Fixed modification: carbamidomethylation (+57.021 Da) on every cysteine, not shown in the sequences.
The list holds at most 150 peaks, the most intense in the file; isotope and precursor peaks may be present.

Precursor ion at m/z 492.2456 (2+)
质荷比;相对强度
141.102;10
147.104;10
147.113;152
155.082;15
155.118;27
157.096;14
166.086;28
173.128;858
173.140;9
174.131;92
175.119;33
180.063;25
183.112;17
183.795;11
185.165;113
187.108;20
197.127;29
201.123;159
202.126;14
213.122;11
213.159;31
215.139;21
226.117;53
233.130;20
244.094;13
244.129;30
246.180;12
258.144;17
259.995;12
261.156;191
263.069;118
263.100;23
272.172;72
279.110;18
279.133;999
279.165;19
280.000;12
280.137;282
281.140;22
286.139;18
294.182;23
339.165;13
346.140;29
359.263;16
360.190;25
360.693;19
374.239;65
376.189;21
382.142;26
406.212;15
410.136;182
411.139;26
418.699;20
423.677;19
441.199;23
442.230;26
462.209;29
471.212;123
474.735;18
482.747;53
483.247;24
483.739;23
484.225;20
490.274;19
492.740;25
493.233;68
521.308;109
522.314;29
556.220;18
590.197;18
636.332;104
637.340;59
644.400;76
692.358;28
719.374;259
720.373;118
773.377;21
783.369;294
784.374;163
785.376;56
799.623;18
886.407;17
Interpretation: TVM(ox)DFLNK (confidence 99%)
Elemental formula: C43H70N10O14S
Monoisotopic mass: 982.4794 Da
Precursor error: -2.8 ppm
Matched intensity: 53%
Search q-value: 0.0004
Measured neutral mass: 982.477 Da
Order not shown by the fragments: T1-V2
Identified fragments: y1+ (147.113), a2+ (173.128), a2+ iso1 (174.131), b2-H2O+ (183.112), b2+ (201.123), b2+ iso1 (202.126), y2-NH3+ (244.129), y2+ (261.156), int M(ox)D (263.069), int DF (263.100), y3+ (374.239), int DFL (376.189), int M(ox)DF (410.136), int M(ox)DF iso1 (411.139), y4+ (521.308), y4+ iso1 (522.314), y5+ (636.332), y5+ iso1 (637.340), y6-CH4SO+ (719.374), y6-CH4SO+ iso1 (720.373), b7-CH4SO+ (773.377), y6+ (783.369), y6+ iso1 (784.374), y6+ iso2 (785.376)

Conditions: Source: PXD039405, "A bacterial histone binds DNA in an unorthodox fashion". Conditions of this sample: organism: Bdellovibrio bacteriovorus; material: cells; extract: whole cell extract; method: Q Exactive, HCD, 120 min gradient. The digesting enzyme was trypsin. Peptides were fragmented with HCD.